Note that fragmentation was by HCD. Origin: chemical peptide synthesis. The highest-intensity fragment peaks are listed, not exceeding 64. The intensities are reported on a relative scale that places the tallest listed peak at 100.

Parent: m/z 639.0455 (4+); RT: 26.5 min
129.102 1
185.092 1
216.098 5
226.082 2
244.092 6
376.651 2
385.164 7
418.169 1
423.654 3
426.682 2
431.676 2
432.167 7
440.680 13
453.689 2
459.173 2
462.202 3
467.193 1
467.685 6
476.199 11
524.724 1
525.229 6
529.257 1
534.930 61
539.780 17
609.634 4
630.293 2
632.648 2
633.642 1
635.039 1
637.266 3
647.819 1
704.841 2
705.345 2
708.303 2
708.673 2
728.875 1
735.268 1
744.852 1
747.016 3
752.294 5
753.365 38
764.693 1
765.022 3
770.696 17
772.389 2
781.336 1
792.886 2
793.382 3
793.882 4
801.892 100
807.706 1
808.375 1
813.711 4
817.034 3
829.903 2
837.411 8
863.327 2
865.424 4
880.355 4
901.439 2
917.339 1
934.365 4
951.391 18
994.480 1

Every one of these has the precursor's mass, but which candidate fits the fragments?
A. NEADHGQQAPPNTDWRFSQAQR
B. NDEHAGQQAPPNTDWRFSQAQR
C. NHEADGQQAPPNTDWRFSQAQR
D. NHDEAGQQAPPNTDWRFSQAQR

Selected: A, NEADHGQQAPPNTDWRFSQAQR.

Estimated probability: 99%
Peak annotations:
| m/z | ion |
|---|---|
| 539.780 | y8++ |
| 647.819 | y10++ |
| 704.841 | y11++ |
| 753.365 | y12++ |
| 801.892 | y13++ |
| 534.930 | y13+++ |
| 837.411 | y14++ |
| 901.439 | y15++ |
| 708.673 | y18+++ |
| 747.016 | y19+++ |
| 770.696 | y20+++ |
| 813.711 | y21+++ |
| 244.092 | b2 |
| 752.294 | b7 |
| 376.651 | b7++ |
| 880.355 | b8 |
| 440.680 | b8++ |
| 951.391 | b9 |
| 476.199 | b9++ |
| 524.724 | b10++ |
| 744.852 | y12-NH3++ |
| 792.886 | y13-H2O++ |
| 793.382 | y13-NH3++ |
| 226.082 | b2-H2O |
| 735.268 | b7-NH3 |
| 863.327 | b8-NH3 |
| 431.676 | b8-H2O++ |
| 432.167 | b8-NH3++ |
| 934.365 | b9-NH3 |
| 467.193 | b9-H2O++ |
| 467.685 | b9-NH3++ |
| 216.098 | a2 |
| 525.229 | int. PPNTD |
| 705.345 | y11++ iso1 |
| 793.882 | y13-NH3++ iso1 |